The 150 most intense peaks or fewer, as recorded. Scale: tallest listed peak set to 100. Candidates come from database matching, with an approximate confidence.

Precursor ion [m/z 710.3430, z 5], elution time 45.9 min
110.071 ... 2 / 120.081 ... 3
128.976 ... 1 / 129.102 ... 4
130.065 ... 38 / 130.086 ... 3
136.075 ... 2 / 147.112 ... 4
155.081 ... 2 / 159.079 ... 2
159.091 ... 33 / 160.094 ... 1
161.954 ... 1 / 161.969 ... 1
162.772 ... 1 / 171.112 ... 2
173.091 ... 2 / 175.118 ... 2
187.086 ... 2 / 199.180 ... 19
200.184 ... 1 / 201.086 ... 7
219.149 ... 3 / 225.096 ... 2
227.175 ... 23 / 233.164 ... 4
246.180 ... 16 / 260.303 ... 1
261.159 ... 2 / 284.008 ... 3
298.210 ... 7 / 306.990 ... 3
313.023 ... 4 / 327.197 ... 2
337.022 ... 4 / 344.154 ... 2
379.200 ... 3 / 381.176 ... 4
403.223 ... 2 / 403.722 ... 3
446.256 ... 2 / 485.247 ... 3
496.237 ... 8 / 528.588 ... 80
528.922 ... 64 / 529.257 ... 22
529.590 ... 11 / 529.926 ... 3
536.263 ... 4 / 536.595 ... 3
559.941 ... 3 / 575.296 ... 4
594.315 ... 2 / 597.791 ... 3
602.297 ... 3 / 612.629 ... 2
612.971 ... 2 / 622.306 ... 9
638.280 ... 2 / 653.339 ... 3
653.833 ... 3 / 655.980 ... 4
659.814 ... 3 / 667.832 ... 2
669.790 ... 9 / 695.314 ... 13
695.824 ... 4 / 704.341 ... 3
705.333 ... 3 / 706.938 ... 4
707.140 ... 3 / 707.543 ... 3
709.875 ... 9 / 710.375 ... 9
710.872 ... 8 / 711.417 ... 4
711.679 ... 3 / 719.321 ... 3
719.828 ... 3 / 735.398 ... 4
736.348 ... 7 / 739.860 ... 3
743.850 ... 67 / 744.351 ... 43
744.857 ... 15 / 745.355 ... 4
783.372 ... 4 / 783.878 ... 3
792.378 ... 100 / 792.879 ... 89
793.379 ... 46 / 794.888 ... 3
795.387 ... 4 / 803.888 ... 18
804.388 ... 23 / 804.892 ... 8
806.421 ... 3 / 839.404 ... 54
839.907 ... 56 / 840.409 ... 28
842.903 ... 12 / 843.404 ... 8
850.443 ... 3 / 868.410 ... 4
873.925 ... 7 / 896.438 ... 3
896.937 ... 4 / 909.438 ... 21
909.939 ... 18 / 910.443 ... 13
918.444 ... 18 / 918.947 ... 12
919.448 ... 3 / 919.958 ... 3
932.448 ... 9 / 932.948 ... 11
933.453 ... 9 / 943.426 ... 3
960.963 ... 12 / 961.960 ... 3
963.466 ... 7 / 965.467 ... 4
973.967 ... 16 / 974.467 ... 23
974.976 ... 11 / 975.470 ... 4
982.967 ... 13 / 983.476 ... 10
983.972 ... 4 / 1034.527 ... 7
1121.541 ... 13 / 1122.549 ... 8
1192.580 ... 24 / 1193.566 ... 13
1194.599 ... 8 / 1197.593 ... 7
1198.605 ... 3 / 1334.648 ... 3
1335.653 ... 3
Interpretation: FLSHHLAEYVHGSQAWTPPADGEGAGKEEAEVK (prob. 99%)
Calculated mass: 3546.6804 Da; Mass error: -0.5 ppm; Intensity explained: 71%; Backbone bonds with an ion: 21 of 32; Source protein: Tripartite motif-containing protein 44 (TRIM44, Q96DX7); Species: Homo sapiens; Precursor neutral mass: 3546.679 Da; Order not shown by the fragments: F1-L2, S3-H4, E8-V10, G12-S13, G22-K27, A30-E31
Fragment ions:
Imm-H 110.071
Imm-F 120.081
y1-H2O 129.102
y1-NH3 130.086
Imm-Y 136.075
y1 147.112
Imm-W 159.091
Imm-W 13C 160.094
internal AE-CO 173.091
internal AE 201.086
internal SH 225.096
a2 233.164
y2 246.180
b2 261.159
internal GSQA 344.154
internal PPAD 381.176
b7^2+ 403.722
y4 446.256
b4 485.247
y15^3+ 496.237
y16^3+ 528.588
y16^3+ 13C 528.922
y16^3+ 13C2 529.257
y16^3+ 13C3 529.590
b14^3+ 536.263
b14^3+ 13C 536.595
b15^3+ 559.941
y5 575.296
a5 594.315
y12^2+ 602.297
b5 622.306
y13^2+ 659.814
b11^2+ 667.832
y14^2+ 695.314
y6 704.341
precursor-NH3^5+ 706.938
precursor-NH3^5+ 13C 707.140
b6 735.398
b13^2+ 739.860
y15^2+ 743.850
y15^2+ 13C 744.351
y15^2+ 13C2 744.857
y15^2+ 13C3 745.355
y16-H2O^2+ 783.372
y16-H2O^2+ 13C 783.878
y16^2+ 792.378
y16^2+ 13C 792.879
y16^2+ 13C2 793.379
b14-H2O^2+ 794.888
b14-NH3^2+ 795.387
b14^2+ 803.888
b14^2+ 13C 804.388
b14^2+ 13C2 804.892
b7 806.421
b15^2+ 839.404
b15^2+ 13C 839.907
b15^2+ 13C2 840.409
y17^2+ 842.903
y17^2+ 13C 843.404
b16^2+ 932.448
b16^2+ 13C 932.948
b16^2+ 13C2 933.453
b17-H2O^2+ 973.967
b17-NH3^2+ 974.467
b17-NH3^2+ 13C 974.976
b17-NH3^2+ 13C2 975.470
b17^2+ 982.967
b17^2+ 13C 983.476
b17^2+ 13C2 983.972
b10 1197.593
b10 13C 1198.605
b11 1334.648
b11 13C 1335.653

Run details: Sample: Homo sapiens. Proteolysis: trypsin. Fragmentation = HCD.